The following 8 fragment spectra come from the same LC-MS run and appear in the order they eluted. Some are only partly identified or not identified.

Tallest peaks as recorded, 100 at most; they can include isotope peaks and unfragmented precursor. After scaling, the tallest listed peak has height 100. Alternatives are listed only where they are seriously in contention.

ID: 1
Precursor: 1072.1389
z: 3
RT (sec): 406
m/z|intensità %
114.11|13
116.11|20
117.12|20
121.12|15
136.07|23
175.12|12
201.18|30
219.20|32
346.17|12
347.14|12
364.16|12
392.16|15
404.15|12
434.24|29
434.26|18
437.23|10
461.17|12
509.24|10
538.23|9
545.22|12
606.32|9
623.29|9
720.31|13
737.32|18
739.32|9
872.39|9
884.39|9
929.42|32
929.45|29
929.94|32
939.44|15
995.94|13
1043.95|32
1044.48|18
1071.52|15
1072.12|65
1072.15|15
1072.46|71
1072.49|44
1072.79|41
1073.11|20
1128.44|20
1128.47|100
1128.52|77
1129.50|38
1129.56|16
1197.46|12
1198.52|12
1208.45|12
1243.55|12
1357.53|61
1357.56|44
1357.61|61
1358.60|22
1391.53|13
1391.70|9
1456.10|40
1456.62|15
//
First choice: unknown

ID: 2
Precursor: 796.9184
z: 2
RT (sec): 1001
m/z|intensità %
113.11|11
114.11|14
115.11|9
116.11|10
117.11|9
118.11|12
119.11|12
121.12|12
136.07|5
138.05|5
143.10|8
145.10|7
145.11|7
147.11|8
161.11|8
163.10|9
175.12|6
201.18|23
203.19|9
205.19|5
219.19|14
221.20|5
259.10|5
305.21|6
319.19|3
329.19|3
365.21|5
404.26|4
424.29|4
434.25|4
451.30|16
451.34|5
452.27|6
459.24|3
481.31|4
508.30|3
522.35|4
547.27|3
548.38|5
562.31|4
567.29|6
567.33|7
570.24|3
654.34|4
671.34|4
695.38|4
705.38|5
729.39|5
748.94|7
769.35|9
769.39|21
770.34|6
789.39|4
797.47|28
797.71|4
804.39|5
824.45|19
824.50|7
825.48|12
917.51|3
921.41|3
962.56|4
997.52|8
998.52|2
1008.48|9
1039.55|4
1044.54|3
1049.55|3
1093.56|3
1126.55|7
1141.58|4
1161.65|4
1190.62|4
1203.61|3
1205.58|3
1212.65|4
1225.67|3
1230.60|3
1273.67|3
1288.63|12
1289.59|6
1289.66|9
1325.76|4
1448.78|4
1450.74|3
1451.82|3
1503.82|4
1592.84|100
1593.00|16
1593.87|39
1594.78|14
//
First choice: unidentified

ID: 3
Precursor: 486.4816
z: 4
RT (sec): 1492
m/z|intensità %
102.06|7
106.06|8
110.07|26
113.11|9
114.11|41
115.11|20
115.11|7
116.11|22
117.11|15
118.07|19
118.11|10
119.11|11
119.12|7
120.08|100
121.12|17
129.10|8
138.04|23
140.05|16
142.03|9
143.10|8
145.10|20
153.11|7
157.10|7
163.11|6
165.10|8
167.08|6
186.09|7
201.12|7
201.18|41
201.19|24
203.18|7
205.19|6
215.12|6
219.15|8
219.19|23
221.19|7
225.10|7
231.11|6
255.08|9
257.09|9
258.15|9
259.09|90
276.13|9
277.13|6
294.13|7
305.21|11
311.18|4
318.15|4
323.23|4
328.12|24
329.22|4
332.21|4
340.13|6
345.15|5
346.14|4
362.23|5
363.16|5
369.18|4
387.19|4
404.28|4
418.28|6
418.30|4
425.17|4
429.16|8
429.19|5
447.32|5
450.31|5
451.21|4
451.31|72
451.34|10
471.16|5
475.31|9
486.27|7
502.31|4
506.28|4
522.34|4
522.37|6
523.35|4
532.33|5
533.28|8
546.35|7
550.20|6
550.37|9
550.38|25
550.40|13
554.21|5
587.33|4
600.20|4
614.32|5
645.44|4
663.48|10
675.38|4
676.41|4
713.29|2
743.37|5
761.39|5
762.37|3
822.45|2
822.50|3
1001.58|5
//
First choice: unknown

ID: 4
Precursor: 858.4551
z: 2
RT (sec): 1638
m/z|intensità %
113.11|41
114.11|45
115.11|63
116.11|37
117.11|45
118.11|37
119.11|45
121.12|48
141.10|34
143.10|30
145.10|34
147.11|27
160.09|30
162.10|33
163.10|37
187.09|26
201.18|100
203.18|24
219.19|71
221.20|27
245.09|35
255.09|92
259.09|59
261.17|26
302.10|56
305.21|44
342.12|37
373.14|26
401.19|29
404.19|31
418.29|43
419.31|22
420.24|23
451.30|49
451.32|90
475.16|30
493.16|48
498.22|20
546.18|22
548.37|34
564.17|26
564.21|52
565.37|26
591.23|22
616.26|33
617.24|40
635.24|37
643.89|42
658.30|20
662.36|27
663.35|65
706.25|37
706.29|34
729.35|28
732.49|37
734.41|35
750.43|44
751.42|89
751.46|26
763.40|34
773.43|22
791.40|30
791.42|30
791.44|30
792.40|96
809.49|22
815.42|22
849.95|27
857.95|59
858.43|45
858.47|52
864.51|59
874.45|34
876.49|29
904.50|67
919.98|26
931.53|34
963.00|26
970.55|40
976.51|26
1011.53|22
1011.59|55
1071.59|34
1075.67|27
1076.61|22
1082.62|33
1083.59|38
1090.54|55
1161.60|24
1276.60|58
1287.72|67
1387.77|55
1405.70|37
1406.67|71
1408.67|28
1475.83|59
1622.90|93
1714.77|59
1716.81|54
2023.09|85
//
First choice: not identified

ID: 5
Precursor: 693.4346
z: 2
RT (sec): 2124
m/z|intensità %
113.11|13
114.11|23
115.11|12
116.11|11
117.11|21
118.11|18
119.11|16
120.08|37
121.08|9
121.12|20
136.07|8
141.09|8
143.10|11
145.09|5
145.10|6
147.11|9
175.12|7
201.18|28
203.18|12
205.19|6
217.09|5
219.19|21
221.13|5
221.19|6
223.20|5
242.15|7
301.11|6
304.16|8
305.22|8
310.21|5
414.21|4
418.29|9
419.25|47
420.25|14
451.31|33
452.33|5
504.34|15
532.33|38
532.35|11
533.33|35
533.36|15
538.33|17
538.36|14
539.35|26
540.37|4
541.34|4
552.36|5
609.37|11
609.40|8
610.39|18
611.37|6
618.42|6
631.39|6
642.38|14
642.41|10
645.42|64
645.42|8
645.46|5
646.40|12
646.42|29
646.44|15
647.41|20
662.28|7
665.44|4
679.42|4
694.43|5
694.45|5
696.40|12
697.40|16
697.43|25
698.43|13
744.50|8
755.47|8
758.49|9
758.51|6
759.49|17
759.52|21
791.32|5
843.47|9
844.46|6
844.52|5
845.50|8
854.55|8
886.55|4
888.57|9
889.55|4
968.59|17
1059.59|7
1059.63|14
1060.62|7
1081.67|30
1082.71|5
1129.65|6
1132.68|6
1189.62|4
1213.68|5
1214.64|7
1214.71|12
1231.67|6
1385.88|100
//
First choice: [+304.2054]-LNVIPVLASR
Conf.: 55%
Assigned peaks:
m/z 175.12: y1 +R
m/z 642.38: y6
m/z 755.47: y7 +I
m/z 854.55: y8 +V
m/z 968.59: y9 +N
m/z 418.29: b1 +[+304.2054]-L
m/z 532.33: b2 +N
m/z 631.39: b3 +V
m/z 744.50: b4 +I
m/z 504.34: a2
m/z 1385.88: prec
m/z 113.11: reporter ion
m/z 114.11: reporter ion
m/z 115.11: reporter ion
m/z 116.11: reporter ion
m/z 117.11: reporter ion
m/z 118.11: reporter ion
m/z 119.11: reporter ion
m/z 121.12: reporter ion

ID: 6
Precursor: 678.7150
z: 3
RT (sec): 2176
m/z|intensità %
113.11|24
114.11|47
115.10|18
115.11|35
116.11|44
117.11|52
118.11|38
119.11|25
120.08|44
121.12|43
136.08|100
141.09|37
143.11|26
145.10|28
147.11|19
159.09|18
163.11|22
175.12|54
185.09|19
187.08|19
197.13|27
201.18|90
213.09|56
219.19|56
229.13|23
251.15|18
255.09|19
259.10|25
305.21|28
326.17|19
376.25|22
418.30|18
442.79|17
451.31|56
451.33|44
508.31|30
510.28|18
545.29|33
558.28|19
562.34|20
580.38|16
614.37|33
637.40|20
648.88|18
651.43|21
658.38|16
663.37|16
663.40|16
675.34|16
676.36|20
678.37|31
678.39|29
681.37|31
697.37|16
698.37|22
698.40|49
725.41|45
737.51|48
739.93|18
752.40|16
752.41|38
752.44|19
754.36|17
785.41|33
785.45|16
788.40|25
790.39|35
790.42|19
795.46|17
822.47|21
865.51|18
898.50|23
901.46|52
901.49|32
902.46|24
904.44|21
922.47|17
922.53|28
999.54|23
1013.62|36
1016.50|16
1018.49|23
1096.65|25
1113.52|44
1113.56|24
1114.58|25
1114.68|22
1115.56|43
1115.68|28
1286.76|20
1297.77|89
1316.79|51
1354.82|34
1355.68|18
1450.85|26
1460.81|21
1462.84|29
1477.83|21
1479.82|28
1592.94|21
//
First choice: [+304.2054]-FGATAIGITLSPVQAQR
Conf.: 85%
PTMs: an iTRAQ 8-plex tag on the N-terminus
Formula: C84[13C]7H152N25[15N]O26
Assigned peaks:
m/z 175.12: y1 +R
m/z 698.40: y6
m/z 785.41: y7 +S
m/z 898.50: y8 +L
m/z 999.54: y9 +T
m/z 752.41: b5
m/z 865.51: b6 +I
m/z 922.53: b7 +G
m/z 681.37: y6-NH3
m/z 663.37: b4-H2O
m/z 305.21: cleaved tag
m/z 113.11: reporter ion
m/z 114.11: reporter ion
m/z 115.10: reporter ion
m/z 115.11: reporter ion
m/z 116.11: reporter ion
m/z 117.11: reporter ion
m/z 118.11: reporter ion
m/z 119.11: reporter ion
m/z 121.12: reporter ion

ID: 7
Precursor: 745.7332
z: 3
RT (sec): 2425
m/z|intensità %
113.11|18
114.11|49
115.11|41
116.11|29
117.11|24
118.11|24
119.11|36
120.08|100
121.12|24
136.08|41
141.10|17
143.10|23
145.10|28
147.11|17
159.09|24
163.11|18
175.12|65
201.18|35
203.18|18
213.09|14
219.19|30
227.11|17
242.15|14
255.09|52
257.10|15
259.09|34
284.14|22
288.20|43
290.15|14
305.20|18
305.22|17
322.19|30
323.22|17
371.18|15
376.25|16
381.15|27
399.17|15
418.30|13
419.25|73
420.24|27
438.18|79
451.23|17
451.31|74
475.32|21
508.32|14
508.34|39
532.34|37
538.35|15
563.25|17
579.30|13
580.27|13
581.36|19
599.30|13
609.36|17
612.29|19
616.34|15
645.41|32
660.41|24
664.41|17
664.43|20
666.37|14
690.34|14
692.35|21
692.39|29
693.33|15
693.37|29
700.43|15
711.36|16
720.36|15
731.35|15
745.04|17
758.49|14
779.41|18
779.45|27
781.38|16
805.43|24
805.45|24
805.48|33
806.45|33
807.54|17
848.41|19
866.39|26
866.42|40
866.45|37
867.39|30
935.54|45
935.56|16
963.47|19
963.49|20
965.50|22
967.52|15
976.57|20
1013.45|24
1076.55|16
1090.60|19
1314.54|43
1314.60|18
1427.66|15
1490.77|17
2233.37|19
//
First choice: unidentified

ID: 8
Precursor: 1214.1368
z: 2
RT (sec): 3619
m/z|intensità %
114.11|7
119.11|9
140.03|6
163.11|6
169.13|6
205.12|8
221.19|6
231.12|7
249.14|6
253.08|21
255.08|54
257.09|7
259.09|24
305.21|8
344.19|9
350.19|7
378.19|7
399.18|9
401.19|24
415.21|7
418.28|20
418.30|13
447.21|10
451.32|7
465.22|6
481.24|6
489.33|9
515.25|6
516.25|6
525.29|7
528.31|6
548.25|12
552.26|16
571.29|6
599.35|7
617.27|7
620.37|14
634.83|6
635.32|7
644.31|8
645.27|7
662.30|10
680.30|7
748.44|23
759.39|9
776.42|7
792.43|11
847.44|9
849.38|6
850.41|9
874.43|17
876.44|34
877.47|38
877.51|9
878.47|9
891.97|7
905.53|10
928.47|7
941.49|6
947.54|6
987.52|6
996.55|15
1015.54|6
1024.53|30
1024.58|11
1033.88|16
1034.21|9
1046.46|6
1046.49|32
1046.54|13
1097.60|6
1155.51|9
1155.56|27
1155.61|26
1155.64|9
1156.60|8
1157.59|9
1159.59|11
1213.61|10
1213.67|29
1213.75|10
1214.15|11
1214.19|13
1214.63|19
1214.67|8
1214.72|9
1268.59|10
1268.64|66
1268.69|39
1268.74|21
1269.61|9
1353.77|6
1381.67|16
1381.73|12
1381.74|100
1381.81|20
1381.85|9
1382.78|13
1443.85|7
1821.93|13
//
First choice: not identified

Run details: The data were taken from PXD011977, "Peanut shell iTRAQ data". The sample originates from Arachis hypogaea. Recorded for this sample: run type: fraction series; material: shell; extract: high-pH reversed-phase peptide fraction; itraq channels: mixed treatment conditions. The protease used was trypsin. Instrument used: TripleTOF 5600.